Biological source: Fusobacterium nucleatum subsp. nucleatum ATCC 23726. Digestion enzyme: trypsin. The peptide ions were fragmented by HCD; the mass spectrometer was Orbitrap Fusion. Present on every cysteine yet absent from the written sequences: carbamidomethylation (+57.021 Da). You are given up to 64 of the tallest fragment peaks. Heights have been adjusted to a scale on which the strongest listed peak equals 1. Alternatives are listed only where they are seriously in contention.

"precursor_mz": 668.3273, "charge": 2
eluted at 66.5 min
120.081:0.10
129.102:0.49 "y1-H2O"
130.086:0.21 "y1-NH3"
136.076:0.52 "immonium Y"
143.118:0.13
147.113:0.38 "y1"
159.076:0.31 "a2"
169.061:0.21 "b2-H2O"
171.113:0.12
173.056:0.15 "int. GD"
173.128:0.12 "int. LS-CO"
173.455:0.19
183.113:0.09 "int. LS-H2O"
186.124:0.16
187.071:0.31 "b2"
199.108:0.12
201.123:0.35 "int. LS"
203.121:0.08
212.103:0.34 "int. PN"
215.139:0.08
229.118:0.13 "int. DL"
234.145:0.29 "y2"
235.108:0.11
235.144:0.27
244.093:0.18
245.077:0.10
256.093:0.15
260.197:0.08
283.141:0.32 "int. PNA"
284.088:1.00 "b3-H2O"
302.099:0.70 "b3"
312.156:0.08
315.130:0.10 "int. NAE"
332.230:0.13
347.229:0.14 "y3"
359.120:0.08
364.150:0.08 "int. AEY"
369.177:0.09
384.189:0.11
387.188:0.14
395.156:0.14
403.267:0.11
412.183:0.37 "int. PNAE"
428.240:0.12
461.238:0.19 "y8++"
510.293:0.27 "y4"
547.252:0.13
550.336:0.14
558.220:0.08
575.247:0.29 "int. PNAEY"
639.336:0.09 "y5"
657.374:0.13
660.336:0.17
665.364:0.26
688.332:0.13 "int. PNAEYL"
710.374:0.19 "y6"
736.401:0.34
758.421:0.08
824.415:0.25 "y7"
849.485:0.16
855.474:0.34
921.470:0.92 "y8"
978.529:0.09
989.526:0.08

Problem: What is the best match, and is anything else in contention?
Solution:
* EGDLPNAEYLSK [99%]
Probable co-eluting peptide: DAGDELADFAGKK (2+), giving 244.093 is b3 | 332.230 is y3 | 359.120 is b4 | 403.267 is y4 | 550.336 is y5 | 665.364 is y6 | 736.401 is y7 | 849.485 is y8 | 978.529 is y9